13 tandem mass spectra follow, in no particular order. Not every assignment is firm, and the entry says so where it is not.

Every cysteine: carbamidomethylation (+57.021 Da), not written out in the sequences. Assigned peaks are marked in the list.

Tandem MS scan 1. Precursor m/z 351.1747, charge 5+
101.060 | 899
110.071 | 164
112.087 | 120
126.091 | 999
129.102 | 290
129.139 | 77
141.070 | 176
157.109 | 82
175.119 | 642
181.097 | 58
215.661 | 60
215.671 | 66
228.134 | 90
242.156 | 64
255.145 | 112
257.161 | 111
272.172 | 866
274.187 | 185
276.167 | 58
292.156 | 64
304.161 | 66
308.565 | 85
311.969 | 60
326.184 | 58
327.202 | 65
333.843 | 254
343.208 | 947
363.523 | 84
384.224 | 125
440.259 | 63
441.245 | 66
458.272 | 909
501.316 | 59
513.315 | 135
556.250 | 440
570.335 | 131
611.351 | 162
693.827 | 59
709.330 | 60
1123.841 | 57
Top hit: no reliable match

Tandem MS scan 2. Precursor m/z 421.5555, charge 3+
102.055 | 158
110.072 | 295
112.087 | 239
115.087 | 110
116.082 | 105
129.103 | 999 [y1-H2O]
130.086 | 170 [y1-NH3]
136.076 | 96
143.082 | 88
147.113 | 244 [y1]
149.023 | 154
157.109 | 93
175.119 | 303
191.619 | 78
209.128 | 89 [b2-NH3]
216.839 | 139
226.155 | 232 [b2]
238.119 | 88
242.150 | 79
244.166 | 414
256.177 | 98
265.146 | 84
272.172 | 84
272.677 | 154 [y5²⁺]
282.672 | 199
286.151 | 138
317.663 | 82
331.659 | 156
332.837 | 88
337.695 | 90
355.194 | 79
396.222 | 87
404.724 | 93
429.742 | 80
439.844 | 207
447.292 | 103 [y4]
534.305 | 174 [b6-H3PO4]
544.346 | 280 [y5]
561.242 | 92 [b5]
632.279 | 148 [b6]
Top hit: KPS[Phospho]PAASPATKK
Reliability: very likely

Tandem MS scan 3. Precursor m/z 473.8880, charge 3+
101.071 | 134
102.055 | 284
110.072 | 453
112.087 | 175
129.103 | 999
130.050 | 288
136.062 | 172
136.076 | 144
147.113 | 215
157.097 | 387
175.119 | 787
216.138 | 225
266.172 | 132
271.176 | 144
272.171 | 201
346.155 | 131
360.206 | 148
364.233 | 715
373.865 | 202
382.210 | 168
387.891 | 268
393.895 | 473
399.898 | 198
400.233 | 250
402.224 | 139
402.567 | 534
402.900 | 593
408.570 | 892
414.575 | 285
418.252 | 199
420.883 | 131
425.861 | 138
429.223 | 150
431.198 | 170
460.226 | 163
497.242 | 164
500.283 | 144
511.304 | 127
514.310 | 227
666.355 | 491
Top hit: no peptide assigned

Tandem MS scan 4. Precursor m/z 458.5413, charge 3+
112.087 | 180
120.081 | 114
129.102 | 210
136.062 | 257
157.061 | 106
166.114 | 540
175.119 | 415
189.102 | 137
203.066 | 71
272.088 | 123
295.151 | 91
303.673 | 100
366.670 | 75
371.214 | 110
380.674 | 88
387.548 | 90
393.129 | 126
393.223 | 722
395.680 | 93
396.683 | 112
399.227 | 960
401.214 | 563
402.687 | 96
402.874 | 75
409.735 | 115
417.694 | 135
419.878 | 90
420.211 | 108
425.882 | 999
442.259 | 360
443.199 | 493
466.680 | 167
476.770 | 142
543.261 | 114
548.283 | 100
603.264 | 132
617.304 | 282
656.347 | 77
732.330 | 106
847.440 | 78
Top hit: no peptide assigned

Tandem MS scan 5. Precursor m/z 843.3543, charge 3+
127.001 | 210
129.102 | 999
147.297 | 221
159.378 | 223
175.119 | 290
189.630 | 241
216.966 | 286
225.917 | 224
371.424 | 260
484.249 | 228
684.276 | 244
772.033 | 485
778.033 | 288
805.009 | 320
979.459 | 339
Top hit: no reliable match

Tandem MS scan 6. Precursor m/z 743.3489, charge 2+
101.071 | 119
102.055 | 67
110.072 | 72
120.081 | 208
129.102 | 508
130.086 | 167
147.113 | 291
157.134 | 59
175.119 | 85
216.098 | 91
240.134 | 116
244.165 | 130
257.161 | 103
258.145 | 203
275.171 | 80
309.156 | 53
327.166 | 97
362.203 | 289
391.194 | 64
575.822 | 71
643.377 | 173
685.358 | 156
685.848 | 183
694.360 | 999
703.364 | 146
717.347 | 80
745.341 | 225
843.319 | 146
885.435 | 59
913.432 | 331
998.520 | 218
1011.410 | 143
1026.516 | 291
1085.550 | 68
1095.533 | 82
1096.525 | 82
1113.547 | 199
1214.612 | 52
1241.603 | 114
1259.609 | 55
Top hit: unassigned

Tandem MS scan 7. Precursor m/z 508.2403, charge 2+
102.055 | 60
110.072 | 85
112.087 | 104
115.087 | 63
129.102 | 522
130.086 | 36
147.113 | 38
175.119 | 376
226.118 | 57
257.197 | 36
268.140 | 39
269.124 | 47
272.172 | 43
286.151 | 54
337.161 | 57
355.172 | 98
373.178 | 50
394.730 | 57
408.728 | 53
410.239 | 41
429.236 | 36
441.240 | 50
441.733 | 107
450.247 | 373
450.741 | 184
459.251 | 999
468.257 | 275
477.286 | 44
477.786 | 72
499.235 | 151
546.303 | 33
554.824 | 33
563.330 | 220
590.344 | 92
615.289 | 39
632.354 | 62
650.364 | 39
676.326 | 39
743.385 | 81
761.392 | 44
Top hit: unassigned

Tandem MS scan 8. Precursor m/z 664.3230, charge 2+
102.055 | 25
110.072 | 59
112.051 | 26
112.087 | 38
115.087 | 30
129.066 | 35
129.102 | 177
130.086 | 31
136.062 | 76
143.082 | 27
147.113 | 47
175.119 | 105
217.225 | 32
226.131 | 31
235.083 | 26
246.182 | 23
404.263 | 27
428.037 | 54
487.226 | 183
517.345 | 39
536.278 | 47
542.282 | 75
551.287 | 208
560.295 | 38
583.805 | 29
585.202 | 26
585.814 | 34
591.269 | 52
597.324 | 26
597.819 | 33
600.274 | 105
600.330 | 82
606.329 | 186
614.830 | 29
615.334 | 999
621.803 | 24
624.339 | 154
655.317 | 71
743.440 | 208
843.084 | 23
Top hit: unknown

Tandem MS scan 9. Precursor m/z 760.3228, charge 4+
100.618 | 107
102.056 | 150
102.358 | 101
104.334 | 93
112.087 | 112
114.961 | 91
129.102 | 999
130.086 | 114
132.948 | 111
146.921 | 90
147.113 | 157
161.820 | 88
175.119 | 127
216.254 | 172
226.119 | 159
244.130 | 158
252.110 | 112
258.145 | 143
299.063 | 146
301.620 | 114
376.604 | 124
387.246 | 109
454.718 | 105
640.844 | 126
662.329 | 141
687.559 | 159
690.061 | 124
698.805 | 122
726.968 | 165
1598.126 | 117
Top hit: unidentified

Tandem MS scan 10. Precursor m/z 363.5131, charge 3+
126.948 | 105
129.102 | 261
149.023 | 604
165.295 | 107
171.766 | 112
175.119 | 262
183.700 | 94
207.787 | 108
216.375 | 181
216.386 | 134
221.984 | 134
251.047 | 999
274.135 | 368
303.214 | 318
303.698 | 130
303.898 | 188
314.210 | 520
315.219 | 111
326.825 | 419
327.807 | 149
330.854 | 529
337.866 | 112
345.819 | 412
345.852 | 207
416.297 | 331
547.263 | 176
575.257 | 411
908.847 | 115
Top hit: no reliable match

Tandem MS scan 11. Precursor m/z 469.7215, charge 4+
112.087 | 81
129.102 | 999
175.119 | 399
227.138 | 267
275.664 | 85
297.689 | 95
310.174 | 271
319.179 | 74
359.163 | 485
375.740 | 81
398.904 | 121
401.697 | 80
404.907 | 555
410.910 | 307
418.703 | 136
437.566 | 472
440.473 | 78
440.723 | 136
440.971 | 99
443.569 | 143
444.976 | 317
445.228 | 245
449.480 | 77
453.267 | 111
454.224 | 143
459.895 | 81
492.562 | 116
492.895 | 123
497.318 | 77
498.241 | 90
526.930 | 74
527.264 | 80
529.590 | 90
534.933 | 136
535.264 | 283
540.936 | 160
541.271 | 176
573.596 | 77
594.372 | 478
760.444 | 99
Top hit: not identified

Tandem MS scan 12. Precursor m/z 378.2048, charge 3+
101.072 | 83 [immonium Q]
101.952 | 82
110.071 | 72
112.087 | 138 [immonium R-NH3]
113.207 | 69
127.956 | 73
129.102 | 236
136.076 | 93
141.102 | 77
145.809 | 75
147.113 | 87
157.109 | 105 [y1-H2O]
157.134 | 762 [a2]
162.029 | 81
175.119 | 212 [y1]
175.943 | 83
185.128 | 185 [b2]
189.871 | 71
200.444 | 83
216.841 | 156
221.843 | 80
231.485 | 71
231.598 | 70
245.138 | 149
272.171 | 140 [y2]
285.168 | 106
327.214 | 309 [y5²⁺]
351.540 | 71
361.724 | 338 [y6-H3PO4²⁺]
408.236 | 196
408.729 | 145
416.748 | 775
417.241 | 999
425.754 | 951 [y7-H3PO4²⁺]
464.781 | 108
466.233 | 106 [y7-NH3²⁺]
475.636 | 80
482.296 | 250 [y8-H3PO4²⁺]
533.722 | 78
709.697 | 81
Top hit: ALQS[Phospho]PKRPR
Reliability: near certain

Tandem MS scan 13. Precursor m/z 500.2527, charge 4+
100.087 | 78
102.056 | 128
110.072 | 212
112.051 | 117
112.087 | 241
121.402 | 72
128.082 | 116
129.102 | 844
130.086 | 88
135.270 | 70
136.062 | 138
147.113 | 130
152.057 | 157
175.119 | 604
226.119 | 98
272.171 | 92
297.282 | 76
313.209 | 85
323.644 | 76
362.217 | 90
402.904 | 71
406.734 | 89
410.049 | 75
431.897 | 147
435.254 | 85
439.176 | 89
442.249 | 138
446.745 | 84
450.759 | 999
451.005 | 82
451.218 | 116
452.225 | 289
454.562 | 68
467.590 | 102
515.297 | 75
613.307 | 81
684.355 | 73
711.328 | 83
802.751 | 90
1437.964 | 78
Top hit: no reliable match

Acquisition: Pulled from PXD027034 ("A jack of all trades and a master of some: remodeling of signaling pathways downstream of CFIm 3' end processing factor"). The sample was prepared from Homo sapiens. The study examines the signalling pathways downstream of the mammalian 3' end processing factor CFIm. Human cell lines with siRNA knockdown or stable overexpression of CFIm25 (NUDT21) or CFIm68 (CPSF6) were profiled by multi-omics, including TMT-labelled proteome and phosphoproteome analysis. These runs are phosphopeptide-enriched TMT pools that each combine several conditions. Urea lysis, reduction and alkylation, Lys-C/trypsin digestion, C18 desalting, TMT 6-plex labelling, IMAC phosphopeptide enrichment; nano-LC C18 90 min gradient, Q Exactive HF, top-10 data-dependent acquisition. Instrument: Q Exactive HF.